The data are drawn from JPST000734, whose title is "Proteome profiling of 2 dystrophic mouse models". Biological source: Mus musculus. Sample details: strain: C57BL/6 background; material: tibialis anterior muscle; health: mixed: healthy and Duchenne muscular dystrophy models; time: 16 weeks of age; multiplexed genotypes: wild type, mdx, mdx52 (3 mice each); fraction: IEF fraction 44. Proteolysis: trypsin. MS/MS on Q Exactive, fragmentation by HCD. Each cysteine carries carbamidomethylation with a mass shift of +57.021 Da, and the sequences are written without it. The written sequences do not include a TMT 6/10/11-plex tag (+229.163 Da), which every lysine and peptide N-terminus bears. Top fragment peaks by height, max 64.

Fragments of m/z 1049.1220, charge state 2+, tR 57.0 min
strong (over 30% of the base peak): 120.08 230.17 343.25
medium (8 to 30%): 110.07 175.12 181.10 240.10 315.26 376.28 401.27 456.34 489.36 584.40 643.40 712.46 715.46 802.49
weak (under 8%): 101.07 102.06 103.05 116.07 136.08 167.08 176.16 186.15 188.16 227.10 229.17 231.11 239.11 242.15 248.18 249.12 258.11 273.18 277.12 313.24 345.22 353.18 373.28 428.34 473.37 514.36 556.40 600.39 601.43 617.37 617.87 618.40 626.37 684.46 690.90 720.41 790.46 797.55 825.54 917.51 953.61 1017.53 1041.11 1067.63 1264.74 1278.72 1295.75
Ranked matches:
* LLQQLQNLDSPELK - 99%
Modifications: only the fixed ones; Molecular formula: C88[13C]8H163N21[15N]2O28; Calculated mass: 2096.2247 Da; Matched intensity: 59%; Backbone bonds with an ion: 13 of 13; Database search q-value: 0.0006; Protein: Tuberin (Tsc2, Q61037); Protein positions: 368-381; Taxon: Mus musculus; Observed mass: 2096.229 Da
Assignments:
y1: 376.28
y2: 489.36
y3: 618.40
y4: 715.46
y5: 802.49
y6: 917.51
b1: 343.25
b2: 456.34
b3: 584.40
b4: 712.46
b5: 825.54
b6: 953.61
b7: 1067.63
b9: 1295.75
y3-18: 600.39
b9-17: 1278.72
a1: 315.26
a2: 428.34
a3: 556.40
a4: 684.46
a5: 797.55
Imm-Q: 101.07
Imm-E: 102.06
intact tag: 230.17